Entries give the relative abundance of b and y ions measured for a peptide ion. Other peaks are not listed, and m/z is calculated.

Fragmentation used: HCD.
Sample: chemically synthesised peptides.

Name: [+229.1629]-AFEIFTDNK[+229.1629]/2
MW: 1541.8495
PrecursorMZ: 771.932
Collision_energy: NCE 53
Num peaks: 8
301.207 100 b1
376.276 8 y1
448.276 40 b2
490.319 10 y2
577.318 45 b3
605.346 1 y3
690.402 4 b4
706.393 1 y4

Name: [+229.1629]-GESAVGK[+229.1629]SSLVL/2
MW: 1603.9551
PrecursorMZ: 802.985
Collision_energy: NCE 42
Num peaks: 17
132.102 2 y1
231.170 26 y2
287.192 39 b1
416.234 64 b2
503.266 58 b3
544.329 35 b7²⁺
574.303 96 b4
587.845 37 b8²⁺
631.361 100 b9²⁺
673.372 58 b5
687.903 36 b10²⁺
730.393 22 b6
737.438 10 b11²⁺
875.576 3 y6
932.598 18 y7
1031.666 6 y8
1102.703 4 y9

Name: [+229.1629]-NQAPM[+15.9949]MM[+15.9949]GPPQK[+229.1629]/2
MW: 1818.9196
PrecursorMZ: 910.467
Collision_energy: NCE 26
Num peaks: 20
344.213 14 b1
376.276 19 y1
472.272 30 b2
543.309 100 b3
601.387 8 y3
639.316 14 y9²⁺
674.835 4 y10²⁺
698.440 27 y4
738.864 2 y11²⁺
755.461 31 y5
787.397 6 b5
918.438 7 b6
1033.537 6 y7
1065.473 14 b7
1122.494 13 b8
1219.547 2 b9
1277.625 49 y9
1348.662 9 y10
1444.658 5 b11
1476.721 2 y11

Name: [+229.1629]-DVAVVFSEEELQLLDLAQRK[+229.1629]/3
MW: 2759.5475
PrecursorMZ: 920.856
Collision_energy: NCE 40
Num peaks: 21
345.197 100 b1
376.276 26 y1
422.782 28 y5²⁺
444.266 14 b2
515.303 19 b3
593.379 3 y8²⁺
614.371 32 b4
713.440 34 b5
713.951 4 y10²⁺
731.473 5 y4
844.557 23 y5
860.508 14 b6
947.540 5 b7
951.031 4 y14²⁺
959.584 10 y6
1072.668 12 y7
1076.583 5 b8
1185.752 10 y8
1205.625 4 b9
1313.810 6 y9
1426.894 4 y10

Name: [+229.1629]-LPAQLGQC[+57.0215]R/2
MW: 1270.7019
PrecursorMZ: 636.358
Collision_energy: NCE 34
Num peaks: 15
175.119 10 y1
335.150 3 y2
343.254 99 b1
440.307 2 b2
465.235 6 y8²⁺
511.344 7 b3
520.230 7 y4
633.314 7 y5
639.403 16 b4
752.487 6 b5
761.372 3 y6
809.508 5 b6
832.409 4 y7
929.462 100 y8
937.567 5 b7

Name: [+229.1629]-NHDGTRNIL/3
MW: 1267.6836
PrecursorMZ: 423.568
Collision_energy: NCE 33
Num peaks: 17
132.102 30 y1
241.140 64 b2²⁺
298.653 62 b3²⁺
327.164 19 b4²⁺
344.213 81 b1
377.688 2 b5²⁺
455.738 15 b6²⁺
463.246 9 y8²⁺
481.272 19 b2
512.760 100 b7²⁺
515.330 9 y4
569.302 15 b8²⁺
596.299 11 b3
616.378 14 y5
673.399 80 y6
754.368 4 b5
788.426 42 y7

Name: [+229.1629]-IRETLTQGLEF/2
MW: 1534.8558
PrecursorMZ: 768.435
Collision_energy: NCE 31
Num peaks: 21
166.086 8 y1
295.129 3 y2
343.254 2 b1
421.768 1 b5²⁺
465.234 1 y4
472.292 3 b6²⁺
499.355 2 b2
536.322 16 b7²⁺
564.832 68 b8²⁺
593.293 1 y5
621.374 52 b9²⁺
628.398 3 b3
685.896 100 b10²⁺
729.446 2 b4
842.530 5 b5
943.577 8 b6
1071.636 11 b7
1128.657 22 b8
1193.616 2 y10
1241.741 12 b9
1370.784 3 b10

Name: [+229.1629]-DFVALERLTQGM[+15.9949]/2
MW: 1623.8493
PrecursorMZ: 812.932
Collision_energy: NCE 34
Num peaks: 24
166.053 9 y1
223.075 12 y2
345.197 100 b1
351.133 3 y3
452.181 2 y4
492.266 48 b2
530.803 30 b7²⁺
587.345 5 b8²⁺
591.334 47 b3
637.869 10 b9²⁺
662.371 49 b4
701.898 16 b10²⁺
721.366 5 y6
730.409 21 b11²⁺
775.455 37 b5
850.409 2 y7
904.498 22 b6
963.493 3 y8
1034.530 6 y9
1060.599 2 b7
1133.598 4 y10
1173.683 1 b8
1274.731 1 b9
1280.667 4 y11

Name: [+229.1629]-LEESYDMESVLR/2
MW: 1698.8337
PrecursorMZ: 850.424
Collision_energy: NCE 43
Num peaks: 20
175.119 100 y1
288.203 14 y2
343.254 43 b1
387.271 7 y3
472.297 40 b2
474.303 48 y4
601.339 34 b3
603.346 5 y5
688.371 34 b4
734.387 73 y6
851.435 9 b5
966.462 94 b6
1012.477 4 y8
1097.502 15 b7
1099.509 13 y9
1226.545 12 b8
1228.551 10 y10
1313.577 8 b9
1357.594 9 y11
1525.729 7 b11

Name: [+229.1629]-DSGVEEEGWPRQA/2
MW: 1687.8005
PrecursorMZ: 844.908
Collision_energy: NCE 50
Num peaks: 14
218.114 18 y2
345.197 100 b1
374.215 5 y3
432.229 41 b2
471.267 25 y4
489.251 90 b3
588.319 45 b4
657.347 2 y5
714.368 10 y6
717.362 44 b5
843.411 3 y7
846.404 20 b6
975.447 10 b7
1032.468 6 b8